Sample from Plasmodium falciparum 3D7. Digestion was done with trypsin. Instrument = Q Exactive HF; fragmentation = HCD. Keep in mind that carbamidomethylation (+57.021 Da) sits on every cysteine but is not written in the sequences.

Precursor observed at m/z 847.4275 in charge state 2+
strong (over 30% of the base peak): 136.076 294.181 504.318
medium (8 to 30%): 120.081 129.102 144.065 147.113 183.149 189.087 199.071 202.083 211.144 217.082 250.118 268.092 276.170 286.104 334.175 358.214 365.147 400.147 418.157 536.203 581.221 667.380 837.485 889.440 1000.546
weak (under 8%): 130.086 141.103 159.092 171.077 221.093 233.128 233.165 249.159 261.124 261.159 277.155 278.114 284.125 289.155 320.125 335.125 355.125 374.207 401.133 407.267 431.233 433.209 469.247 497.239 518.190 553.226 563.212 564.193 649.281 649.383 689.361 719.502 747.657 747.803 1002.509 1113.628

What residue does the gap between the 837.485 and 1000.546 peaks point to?
They sit 163.061 apart, and that matches tyrosine (Y) (residue mass 163.063).

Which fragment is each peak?
147.11	y1+
294.18	y2+
407.27	y3+
504.32	y4+
667.38	y5+
837.49	y7+
1000.55	y8+
1113.63	y9+
217.08	b2+
418.16	b4+
581.22	b5+
129.10	y1-H2O+
130.09	y1-NH3+
276.17	y2-H2O+
277.16	y2-NH3+
199.07	b2-H2O+
286.10	b3-H2O+
400.15	b4-H2O+
401.13	b4-NH3+
563.21	b5-H2O+
564.19	b5-NH3+
189.09	a2+
553.23	a5+
183.15	int PI-CO
202.08	int SN
211.14	int PI
221.09	int YG
233.13	int YP-CO
233.17	int IF-CO
250.12	int NY-CO
261.12	int YP
261.16	int IF
278.11	int NY
334.18	int IYG
358.21	int PIF
365.15	int SNY
374.21	int LYP
497.24	int YIYG
120.08	immonium F
136.08	immonium Y

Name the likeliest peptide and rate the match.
{"DTSNYIYGLYPIFK": "99%"}

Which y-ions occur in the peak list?
y1, y2, y3, y4, y5, y7, y8 and y9.

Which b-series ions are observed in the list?
b2, b4 and b5.

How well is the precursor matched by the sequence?
The calculated m/z equals 847.4272; accordingly, the error equals +0.3 ppm.